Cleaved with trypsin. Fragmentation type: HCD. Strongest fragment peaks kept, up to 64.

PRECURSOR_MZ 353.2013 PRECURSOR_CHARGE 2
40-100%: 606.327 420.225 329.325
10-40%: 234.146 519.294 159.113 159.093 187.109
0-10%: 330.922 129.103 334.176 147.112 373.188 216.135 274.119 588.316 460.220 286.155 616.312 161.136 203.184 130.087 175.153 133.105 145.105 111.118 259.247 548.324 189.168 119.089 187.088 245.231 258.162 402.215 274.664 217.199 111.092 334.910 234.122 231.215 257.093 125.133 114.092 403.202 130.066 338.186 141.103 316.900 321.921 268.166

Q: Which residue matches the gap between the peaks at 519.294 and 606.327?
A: Here the gap is 87.033, a match for serine (S) with its residue mass of 87.032.

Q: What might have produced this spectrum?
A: VSVWSK
Probability correct: 99%

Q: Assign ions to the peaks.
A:
129.103,y1-H2O
130.087,y1-NH3
147.112,y1
159.093,W immonium
159.113,a2
187.109,b2
216.135,y2-H2O
234.146,y2
258.162,int. VW-CO
268.166,b3-H2O
274.119,int. WS
286.155,int. VW
373.188,int. SVW
402.215,y3-H2O
403.202,y3-NH3
420.225,y3
460.220,int. SVWS
519.294,y4
588.316,y5-H2O
606.327,y5

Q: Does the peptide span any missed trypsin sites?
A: Count: 0.

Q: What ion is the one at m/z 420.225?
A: The peak at m/z 420.225 belongs to y3, i.e. the last 3 residues (WSK), charge 1+.